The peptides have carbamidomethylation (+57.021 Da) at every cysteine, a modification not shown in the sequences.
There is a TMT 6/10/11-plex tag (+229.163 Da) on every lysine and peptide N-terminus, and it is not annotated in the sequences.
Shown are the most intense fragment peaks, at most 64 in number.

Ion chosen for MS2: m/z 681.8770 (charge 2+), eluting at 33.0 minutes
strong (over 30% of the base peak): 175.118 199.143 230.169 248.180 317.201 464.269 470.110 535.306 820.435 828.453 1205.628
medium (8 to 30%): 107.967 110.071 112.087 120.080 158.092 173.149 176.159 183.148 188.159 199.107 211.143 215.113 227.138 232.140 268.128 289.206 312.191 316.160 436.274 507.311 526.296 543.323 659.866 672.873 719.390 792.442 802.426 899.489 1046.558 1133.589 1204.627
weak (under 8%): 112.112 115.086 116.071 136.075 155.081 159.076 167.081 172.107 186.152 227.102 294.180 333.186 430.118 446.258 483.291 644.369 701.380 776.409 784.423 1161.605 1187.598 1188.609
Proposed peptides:
- SFAPSTPLTGR - 99%
PTMs: only the fixed ones | Elemental formula: C58[13C]4H100N15[15N]O18 | Monoisotopic mass: 1361.7506 Da | Share of listed intensity explained: 65% | Bonds covered: 8 of 10 | Protein match: Retinoblastoma-like protein 1 (Rbl1, Q64701) | Neutral mass: 1361.739 Da | Order not shown by the fragments: P4-S5, P7-L8
Ion assignments: 112.09 (Imm-R-NH3), 120.08 (Imm-F), 158.09 (y1-NH3), 159.08 (TG internal), 175.12 (y1), 183.15 (PL-CO internal), 199.11 (TP internal), 211.14 (PL internal), 215.11 (y2-NH3), 230.17 (whole tag), 232.14 (y2), 289.21 (a1), 294.18 (TPL-H2O internal), 312.19 (TPL internal), 316.16 (y3-NH3), 317.20 (b1), 333.19 (y3), 436.27 (a2), 446.26 (b2-H2O), 464.27 (b2), 507.31 (a3), 526.30 (y5-NH3), 535.31 (b3), 543.32 (y5), 644.37 (y6), 672.87 (precursor-H2O(2+)), 701.38 (b5-H2O), 719.39 (b5), 792.44 (a6), 802.43 (b6-H2O), 820.44 (b6), 828.45 (y8), 899.49 (y9), 1046.56 (y10)

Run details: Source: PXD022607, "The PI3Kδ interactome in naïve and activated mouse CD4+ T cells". Sample: Mus musculus. Experimental condition: material: CD4+ T cell blasts; extract: streptavidin affinity purification; mixed: p110δ-AviTag vs control pull-down, unstimulated vs TCR-stimulated. The peptides result from digestion with trypsin. The fragmentation method was HCD, and the measurements were made on Q Exactive Plus.